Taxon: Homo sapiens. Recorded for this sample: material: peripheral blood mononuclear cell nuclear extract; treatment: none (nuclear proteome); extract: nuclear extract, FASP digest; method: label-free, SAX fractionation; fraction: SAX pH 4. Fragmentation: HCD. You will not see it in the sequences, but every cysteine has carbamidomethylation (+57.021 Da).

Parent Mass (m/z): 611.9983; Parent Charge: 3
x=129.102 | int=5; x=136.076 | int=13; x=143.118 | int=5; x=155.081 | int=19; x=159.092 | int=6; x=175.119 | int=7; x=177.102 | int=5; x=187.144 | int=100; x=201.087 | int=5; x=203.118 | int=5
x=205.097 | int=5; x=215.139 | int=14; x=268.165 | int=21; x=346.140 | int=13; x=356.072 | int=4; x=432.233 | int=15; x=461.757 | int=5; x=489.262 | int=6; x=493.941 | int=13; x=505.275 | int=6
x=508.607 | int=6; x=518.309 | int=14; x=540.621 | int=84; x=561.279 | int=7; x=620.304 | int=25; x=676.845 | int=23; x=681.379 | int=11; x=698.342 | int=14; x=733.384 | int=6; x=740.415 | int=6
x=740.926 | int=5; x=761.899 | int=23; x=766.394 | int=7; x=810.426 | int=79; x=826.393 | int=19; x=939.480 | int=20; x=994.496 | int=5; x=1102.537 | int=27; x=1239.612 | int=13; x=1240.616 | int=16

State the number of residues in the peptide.
Residues: 15.

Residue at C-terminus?
Arginine [R].

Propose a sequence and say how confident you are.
{"TIPGILHYIQHEWAR": "firm"}

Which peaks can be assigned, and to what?
imm. Y: 136.076
PG internal: 155.081
imm. W: 159.092
y1: 175.119
a2: 187.144
b2: 215.139
IPG internal: 268.165
y3: 432.233
PGILH internal: 518.309
y13^3+: 540.621
y4: 561.279
y9^2+: 620.304
y10^2+: 676.845
y5: 698.342
y11^2+: 733.384
y12^2+: 761.899
y13^2+: 810.426
y6: 826.393
y7: 939.480
y8: 1102.537
y9: 1239.612
y9 isotope: 1240.616